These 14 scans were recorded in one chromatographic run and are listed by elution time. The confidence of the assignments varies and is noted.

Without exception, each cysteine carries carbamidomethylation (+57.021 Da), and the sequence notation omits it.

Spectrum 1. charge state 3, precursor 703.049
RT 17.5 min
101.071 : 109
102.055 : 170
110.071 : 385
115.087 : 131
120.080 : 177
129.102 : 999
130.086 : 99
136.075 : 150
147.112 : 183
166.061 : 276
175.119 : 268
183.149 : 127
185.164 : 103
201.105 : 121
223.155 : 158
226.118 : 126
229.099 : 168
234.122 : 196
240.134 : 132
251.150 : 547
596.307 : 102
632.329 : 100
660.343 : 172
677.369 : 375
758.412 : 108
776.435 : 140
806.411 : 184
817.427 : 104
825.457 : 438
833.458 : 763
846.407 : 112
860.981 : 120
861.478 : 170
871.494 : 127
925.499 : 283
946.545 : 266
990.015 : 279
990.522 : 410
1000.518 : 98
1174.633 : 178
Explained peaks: 175.119: y1, 806.411: y8, 1000.518: y10, 825.457: y16++, 860.981: y17++, 925.499: y18++, 990.015: y19++, 660.343: y19+++, 240.134: b2-H2O, 990.522: b9-H2O, 102.055: Imm-E, 136.075: Imm-Y, 861.478: y17++ isotope
Peptide: KEEAPSLRPVPPPISGGGYR
Confidence: 90%
Backbone bonds with an ion: 7 of 19; Neutral mass: 2106.125 Da

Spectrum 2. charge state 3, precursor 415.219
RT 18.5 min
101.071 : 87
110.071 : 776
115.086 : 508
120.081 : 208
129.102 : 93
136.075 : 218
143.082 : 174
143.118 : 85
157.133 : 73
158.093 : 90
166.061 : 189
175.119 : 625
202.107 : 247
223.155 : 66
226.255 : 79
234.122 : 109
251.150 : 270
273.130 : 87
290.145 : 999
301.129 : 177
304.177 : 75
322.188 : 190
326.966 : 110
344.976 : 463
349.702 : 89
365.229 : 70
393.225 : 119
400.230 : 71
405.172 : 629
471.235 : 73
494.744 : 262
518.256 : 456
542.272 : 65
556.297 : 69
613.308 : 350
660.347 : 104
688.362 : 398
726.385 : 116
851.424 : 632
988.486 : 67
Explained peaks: 175.119: y1, 290.145: y2, 405.172: y3, 518.256: y4, 688.362: y6, 851.424: y7, 988.486: y8, 494.744: y8++, 143.082: b2, 393.225: b4, 613.308: b6, 726.385: b7, 158.093: y1-NH3, 115.086: a2, 365.229: a4, 223.155: internal-IH-CO, 251.150: internal-IH, 301.129: internal-HY, 322.188: internal-AIH, 471.235: internal-IHYG, 110.071: Imm-H, 136.075: Imm-Y
Peptide: AAIHYGILDDR
Confidence: 99%
Backbone bonds with an ion: 9 of 10; Neutral mass: 1242.635 Da

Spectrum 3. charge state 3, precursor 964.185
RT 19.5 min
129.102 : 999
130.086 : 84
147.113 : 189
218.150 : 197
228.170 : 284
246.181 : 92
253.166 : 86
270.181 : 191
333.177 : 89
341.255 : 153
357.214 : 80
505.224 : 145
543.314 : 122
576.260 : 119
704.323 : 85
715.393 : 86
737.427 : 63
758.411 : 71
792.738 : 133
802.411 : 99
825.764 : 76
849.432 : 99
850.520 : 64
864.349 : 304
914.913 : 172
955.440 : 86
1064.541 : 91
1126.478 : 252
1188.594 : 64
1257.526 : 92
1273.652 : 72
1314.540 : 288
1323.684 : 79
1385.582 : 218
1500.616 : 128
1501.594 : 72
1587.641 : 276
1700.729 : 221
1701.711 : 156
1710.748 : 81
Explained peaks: 147.113: y1, 246.181: y2, 737.427: b7, 850.520: b8, 758.411: b14++, 1188.594: b21++, 1273.652: b23++, 129.102: y1-H2O, 130.086: y1-NH3, 253.166: b2-NH3
Peptide: LRPVAAEIYGTKESPQTHYYAVAVVK
Confidence: 90%
Backbone bonds with an ion: 7 of 25; Neutral mass: 2889.533 Da
Another precursor seems to contribute: VKLSDAGMYVCQAGDDAK [z=2] - 218.150: y2, 228.170: b2, 333.177: y3, 341.255: b3, 505.224: y5, 543.314: b5, 576.260: y6, 704.323: y7, 802.411: b8, 864.349: y8, 1064.541: b10, 1126.478: y10, 1257.526: y11, 1314.540: y12, 1385.582: y13, 1500.616: y14, 1587.641: y15, 1700.729: y16, 1710.748: b16

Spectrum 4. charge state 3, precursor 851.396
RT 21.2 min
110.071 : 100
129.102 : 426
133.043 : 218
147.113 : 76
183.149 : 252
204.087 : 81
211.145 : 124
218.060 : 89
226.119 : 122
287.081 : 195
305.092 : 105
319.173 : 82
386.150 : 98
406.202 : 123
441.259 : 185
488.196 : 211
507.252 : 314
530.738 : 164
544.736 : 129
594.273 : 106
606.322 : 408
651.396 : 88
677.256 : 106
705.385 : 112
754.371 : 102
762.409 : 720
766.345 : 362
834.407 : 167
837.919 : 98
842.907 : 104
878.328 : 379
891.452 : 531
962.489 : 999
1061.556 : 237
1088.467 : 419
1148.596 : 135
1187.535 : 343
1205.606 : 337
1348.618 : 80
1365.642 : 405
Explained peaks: 319.173: y3, 406.202: y4, 507.252: y5, 606.322: y6, 705.385: y7, 762.409: y8, 891.452: y9, 962.489: y10, 1061.556: y11, 1148.596: y12, 1205.606: y13, 1365.642: y14, 837.919: y17++, 677.256: b6, 878.328: b9, 488.196: b10++, 1088.467: b11, 544.736: b11++, 1187.535: b12, 594.273: b12++, 1348.618: y14-NH3, 183.149: internal-PL-CO, 211.145: internal-PL, 218.060: internal-CG, 287.081: internal-CGS-H2O, 305.092: internal-CGS, 133.043: Imm-C(cam)
Peptide: DTCKGDSGGPLVCGSVAEGVVTSGSR
Confidence: 99%
Backbone bonds with an ion: 16 of 25; Neutral mass: 2551.166 Da

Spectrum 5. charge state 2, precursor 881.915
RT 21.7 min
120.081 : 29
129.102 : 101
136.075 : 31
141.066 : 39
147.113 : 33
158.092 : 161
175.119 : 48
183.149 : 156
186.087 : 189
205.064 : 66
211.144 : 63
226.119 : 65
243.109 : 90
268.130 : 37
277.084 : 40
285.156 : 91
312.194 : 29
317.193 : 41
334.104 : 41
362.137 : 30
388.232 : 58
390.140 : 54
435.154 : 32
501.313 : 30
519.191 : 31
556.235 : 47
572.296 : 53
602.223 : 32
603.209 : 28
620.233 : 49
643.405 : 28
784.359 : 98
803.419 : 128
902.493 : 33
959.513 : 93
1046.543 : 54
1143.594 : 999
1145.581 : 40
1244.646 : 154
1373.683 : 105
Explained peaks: 175.119: y1, 317.193: y3, 388.232: y4, 501.313: y5, 803.419: y8, 902.493: y9, 959.513: y10, 1046.543: y11, 1143.594: y12, 572.296: y12++, 1244.646: y13, 1373.683: y14, 186.087: b2, 243.109: b3, 390.140: b4, 519.191: b5, 620.233: b6, 556.235: b6-CH4SO, 602.223: b6-H2O, 603.209: b6-NH3, 158.092: a2, 205.064: internal-GM(ox), 277.084: internal-M(ox)E, 435.154: internal-GM(ox)ET
Peptide: NAGM(ox)ETPSGVCAALAAAR
Confidence: 99%
Backbone bonds with an ion: 13 of 17; Neutral mass: 1761.815 Da

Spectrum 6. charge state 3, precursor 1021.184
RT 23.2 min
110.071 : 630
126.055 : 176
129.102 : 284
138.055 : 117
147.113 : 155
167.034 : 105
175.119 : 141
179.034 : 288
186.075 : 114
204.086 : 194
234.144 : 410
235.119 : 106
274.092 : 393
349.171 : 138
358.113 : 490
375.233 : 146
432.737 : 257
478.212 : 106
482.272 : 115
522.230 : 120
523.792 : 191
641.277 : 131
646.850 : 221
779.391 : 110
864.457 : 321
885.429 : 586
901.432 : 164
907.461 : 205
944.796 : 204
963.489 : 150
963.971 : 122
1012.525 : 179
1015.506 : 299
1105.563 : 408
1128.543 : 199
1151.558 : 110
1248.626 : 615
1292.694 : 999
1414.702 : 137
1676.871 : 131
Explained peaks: 147.113: y1, 234.144: y2, 349.171: y3, 478.212: y4, 641.277: y5, 901.432: y7, 1248.626: y10, 779.391: y13++, 885.429: y15++, 432.737: b8++, 482.272: b9++, 1292.694: b12, 646.850: b12++, 1676.871: b16, 907.461: b17++, 1414.702: b25++, 129.102: y1-H2O, 523.792: b10-H2O++, 1015.506: prec-NH3+++, 235.119: internal-HP, 522.230: internal-PDTAH, 110.071: Imm-H
Peptide: RATLHAVDVTLDPDTAHPHLFLYEDSK
Confidence: 99%
Backbone bonds with an ion: 12 of 26; Neutral mass: 3060.530 Da

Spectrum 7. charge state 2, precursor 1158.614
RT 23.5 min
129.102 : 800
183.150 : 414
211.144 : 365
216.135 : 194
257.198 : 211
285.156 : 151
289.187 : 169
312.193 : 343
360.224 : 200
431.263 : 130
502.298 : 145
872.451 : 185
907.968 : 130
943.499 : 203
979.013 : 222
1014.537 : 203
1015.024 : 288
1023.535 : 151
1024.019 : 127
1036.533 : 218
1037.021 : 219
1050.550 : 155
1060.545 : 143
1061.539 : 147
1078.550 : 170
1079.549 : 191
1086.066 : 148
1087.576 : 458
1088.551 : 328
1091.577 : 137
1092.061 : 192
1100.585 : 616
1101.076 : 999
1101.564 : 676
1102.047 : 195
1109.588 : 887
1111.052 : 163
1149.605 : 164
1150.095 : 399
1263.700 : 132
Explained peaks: 289.187: y3, 360.224: y4, 431.263: y5, 502.298: y6, 872.451: b15++, 907.968: b16++, 943.499: b17++, 979.013: b18++, 1014.537: b19++, 129.102: y1-H2O, 1149.605: prec-H2O++, 1150.095: prec-NH3++
Peptide: LTEEEKNRLNFLNAAAAAAAAK
Confidence: 60%
Neutral mass: 2315.213 Da

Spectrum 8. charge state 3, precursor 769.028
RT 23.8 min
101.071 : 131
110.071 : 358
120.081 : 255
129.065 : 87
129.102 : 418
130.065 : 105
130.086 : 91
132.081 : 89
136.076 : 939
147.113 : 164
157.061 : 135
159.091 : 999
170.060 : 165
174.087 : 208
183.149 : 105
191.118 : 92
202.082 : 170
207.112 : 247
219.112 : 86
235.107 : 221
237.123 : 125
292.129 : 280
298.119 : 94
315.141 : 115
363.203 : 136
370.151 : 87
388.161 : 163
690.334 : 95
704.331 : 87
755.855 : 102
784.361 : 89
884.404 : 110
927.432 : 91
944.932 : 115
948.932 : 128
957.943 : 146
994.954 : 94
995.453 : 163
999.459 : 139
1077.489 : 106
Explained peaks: 147.113: y1, 784.361: y14++, 884.404: y16++, 957.943: y17++, 235.107: b2, 292.129: b3, 129.102: y1-H2O, 130.086: y1-NH3, 948.932: y17-H2O++, 207.112: a2, 120.081: Imm-F, 136.076: Imm-Y
Peptide: YAGVFAENAEDSEGKDIFNTK
Confidence: 90%
Backbone bonds with an ion: 6 of 20; Neutral mass: 2304.062 Da

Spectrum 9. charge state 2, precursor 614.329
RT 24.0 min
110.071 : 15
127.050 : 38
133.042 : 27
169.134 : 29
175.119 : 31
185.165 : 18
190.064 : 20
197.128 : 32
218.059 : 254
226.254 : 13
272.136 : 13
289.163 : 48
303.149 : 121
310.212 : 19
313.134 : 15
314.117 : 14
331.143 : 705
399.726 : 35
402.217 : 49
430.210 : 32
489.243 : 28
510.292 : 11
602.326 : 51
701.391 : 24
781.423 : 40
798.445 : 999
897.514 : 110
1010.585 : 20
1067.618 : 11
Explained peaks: 175.119: y1, 289.163: y2, 489.243: y4, 602.326: y5, 701.391: y6, 798.445: y7, 399.726: y7++, 897.514: y8, 1067.618: y10, 218.059: b2, 331.143: b3, 430.210: b4, 272.136: y2-NH3, 781.423: y7-NH3, 313.134: b3-H2O, 133.042: a1, 190.064: a2, 303.149: a3, 402.217: a4, 169.134: internal-VP-CO, 197.128: internal-VP, 310.212: internal-LVP, 510.292: internal-PVLAE
Peptide: CGLVPVLAENR
Confidence: 99%
Backbone bonds with an ion: 9 of 10; Neutral mass: 1226.643 Da

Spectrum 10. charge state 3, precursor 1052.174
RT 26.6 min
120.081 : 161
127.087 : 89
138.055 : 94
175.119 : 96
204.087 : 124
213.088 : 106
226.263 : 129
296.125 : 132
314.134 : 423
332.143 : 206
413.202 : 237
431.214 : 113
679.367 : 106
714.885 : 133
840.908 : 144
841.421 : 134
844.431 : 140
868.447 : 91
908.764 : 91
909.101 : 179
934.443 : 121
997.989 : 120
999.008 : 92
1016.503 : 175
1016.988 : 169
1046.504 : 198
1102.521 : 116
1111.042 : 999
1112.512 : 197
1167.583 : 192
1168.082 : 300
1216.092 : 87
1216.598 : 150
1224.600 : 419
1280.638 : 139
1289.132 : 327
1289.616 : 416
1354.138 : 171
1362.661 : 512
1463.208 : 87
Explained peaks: 175.119: y1, 840.908: y13++, 997.989: y16++, 1111.042: y18++, 1167.583: y19++, 1224.600: y20++, 1289.132: y21++, 1362.661: y22++, 332.143: b3, 431.214: b4, 934.443: b8, 1102.521: y18-NH3++, 1216.092: y20-NH3++, 1354.138: y22-NH3++, 213.088: b2-H2O, 314.134: b3-H2O, 413.202: b4-H2O, 1046.504: prec-NH3+++, 120.081: Imm-F, 1168.082: y19++ isotope, 1216.598: y20-NH3++ isotope
Peptide: ETTVFENLPEKADRDQYELLCLNNSR
Confidence: 90%
Backbone bonds with an ion: 9 of 25; Neutral mass: 3153.500 Da

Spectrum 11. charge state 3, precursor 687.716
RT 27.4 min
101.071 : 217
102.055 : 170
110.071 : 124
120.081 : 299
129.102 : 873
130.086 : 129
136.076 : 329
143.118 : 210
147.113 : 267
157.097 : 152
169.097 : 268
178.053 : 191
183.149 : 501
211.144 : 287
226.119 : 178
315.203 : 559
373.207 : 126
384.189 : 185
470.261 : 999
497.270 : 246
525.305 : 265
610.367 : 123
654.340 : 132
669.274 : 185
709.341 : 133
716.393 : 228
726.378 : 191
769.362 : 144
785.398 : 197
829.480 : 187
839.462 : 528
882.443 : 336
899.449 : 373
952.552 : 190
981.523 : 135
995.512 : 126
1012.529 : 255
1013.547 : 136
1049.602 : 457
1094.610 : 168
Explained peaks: 147.113: y1, 373.207: y3, 470.261: y4, 726.378: y6, 839.462: y7, 952.552: y8, 1049.602: y9, 525.305: y9++, 785.398: b7, 899.449: b8, 1012.529: b9, 129.102: y1-H2O, 130.086: y1-NH3, 709.341: y6-NH3, 995.512: b9-NH3, 143.118: a2, 183.149: internal-LP-CO, 211.144: internal-LP, 226.119: internal-QP, 101.071: Imm-Q, 102.055: Imm-E
Peptide: GLDKLEENLPILQQPPEK
Confidence: 99%
Backbone bonds with an ion: 9 of 17; Neutral mass: 2060.126 Da

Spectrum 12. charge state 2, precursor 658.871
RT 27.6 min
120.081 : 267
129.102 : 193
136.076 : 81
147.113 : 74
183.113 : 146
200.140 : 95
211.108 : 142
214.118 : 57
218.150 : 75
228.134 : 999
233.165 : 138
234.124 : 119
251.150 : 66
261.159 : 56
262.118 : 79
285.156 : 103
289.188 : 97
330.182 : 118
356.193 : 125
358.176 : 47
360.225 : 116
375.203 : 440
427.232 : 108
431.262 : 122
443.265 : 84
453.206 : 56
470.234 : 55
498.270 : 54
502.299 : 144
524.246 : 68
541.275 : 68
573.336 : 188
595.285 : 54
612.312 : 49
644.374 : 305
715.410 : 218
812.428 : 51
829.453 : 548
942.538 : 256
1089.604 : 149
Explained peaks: 147.113: y1, 218.150: y2, 289.188: y3, 360.225: y4, 431.262: y5, 502.299: y6, 573.336: y7, 644.374: y8, 715.410: y9, 829.453: y10, 942.538: y11, 1089.604: y12, 228.134: b2, 375.203: b3, 129.102: y1-H2O, 812.428: y10-NH3, 211.108: b2-NH3, 358.176: b3-NH3, 200.140: a2, 214.118: internal-AAA, 233.165: internal-FL-CO, 234.124: internal-NF-CO, 261.159: internal-FL, 262.118: internal-NF, 285.156: internal-AAAA, 120.081: Imm-F
Peptide: LNFLNAAAAAAAAK
Confidence: 99%
Backbone bonds with an ion: 12 of 13; Neutral mass: 1315.727 Da

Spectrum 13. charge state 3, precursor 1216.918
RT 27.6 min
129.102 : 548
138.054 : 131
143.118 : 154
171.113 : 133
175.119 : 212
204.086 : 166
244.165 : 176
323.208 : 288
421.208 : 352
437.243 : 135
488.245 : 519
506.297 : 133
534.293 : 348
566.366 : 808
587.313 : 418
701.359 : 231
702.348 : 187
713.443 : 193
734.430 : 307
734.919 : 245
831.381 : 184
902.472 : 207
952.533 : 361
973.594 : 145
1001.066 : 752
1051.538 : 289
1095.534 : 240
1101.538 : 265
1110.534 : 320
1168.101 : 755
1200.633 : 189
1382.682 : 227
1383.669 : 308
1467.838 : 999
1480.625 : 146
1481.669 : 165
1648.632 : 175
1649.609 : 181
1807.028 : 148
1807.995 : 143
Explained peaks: 244.165: y2, 566.366: y5, 713.443: y6, 973.594: y8, 1467.838: y14, 734.430: y14++, 1807.028: y17, 952.533: y18++, 1001.066: y19++, 171.113: b2, 1648.632: b14, 129.102: y1-H2O, 143.118: a2, 323.208: internal-PPK, 421.208: internal-PPPE, 437.243: internal-PPEL, 534.293: internal-PPPEL
Peptide: AVDPTCKPSPCDCCPPPELPGGPSVFIFPPKPK
Confidence: 90%
Backbone bonds with an ion: 9 of 32; Neutral mass: 3647.732 Da

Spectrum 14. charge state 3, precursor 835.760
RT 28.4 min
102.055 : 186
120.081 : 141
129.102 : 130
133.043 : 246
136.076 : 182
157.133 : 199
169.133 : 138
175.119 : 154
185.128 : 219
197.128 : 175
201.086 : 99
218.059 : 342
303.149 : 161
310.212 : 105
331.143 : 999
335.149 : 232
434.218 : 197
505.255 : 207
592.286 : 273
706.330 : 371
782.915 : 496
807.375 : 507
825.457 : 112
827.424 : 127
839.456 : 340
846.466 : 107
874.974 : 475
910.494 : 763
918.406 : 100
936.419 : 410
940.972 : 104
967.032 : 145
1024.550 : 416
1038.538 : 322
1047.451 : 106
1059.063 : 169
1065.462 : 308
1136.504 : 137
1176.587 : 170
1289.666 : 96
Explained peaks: 846.466: y8, 1176.587: y11, 1289.666: y12, 1038.538: y19++, 218.059: b2, 331.143: b3, 129.102: y1-H2O, 133.043: a1, 303.149: a3, 310.212: internal-LVP, 102.055: Imm-E, 136.076: Imm-Y
Peptide: CGLVPVLAENYLSQDGKEQLGSK
Confidence: 90%
Backbone bonds with an ion: 6 of 22; Neutral mass: 2504.258 Da

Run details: Peptides were produced with trypsin as the protease. Analysis was carried out on Orbitrap Exploris 480.